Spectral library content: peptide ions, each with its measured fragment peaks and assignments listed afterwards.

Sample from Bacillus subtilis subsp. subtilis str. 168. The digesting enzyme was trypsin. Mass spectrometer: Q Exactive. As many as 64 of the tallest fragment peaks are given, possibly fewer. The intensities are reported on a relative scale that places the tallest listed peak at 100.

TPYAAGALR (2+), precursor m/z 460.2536
110.072[1]; 112.087[3] <immonium R-NH3>; 115.087[2]; 119.049[2]; 120.081[13]
127.086[2]; 129.102[25]; 130.065[2]; 130.087[6]; 136.076[63] <immonium Y>
147.113[12]; 153.102[5]; 155.081[4]; 158.092[4] <y(1)-NH3>; 159.091[8]
159.113[1]; 170.062[1]; 171.113[44] <a(2)>; 175.119[20] <y(1)>; 181.098[3] <b(2)-H2O>
197.164[2]; 199.108[25] <b(2)>; 199.181[7]; 200.106[2]; 205.065[3]
207.113[13] <int YA-CO>; 212.030[7]; 216.135[2]; 227.175[4]; 233.129[36] <int PY-CO>
234.129[2]; 235.108[10] <int YA>; 244.166[7]; 261.124[18] <int PY>; 262.138[4]
270.107[3]; 271.142[3] <int AAGA>; 271.176[4] <y(2)-NH3>; 285.195[2]; 288.202[6] <y(2)>
300.133[2]; 332.161[10] <int PYA>; 334.175[3] <a(3)>; 344.160[4] <b(3)-H2O>; 361.206[5] <y(7)++>
362.171[9] <b(3)>; 384.224[1]; 399.232[2] <y(4)-NH3>; 416.262[27] <y(4)>; 428.742[3]
433.207[4] <b(4)>; 440.296[3]; 474.288[3]; 487.298[57] <y(5)>; 541.312[2] <y(6)-NH3>
558.336[100] <y(6)>; 587.365[8]; 615.365[3]; 658.435[1]; 679.359[2]
721.399[77] <y(7)>; 728.442[3]; 733.346[3]; 818.454[32] <y(8)>
How sure: very high

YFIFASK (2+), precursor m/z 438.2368
110.071[5]; 119.049[7]; 120.081[41] <immonium F>; 129.102[15] <y(1)-H2O>; 130.087[14] <y(1)-NH3>
136.076[100] <immonium Y>; 147.113[10] <y(1)>; 148.971[3]; 157.134[4]; 187.303[3]
211.959[5]; 211.983[7]; 233.164[8] <int FI-CO>; 234.145[14] <y(2)>; 261.160[8] <int FI>
283.144[35] <a(2)>; 305.182[11] <y(3)>; 311.137[5] <b(2)>; 452.249[12] <y(4)>; 504.187[6]
505.751[3]; 507.130[3]; 565.334[14] <y(5)>; 708.139[3]; 712.404[5] <y(6)>
768.994[4]
How sure: very high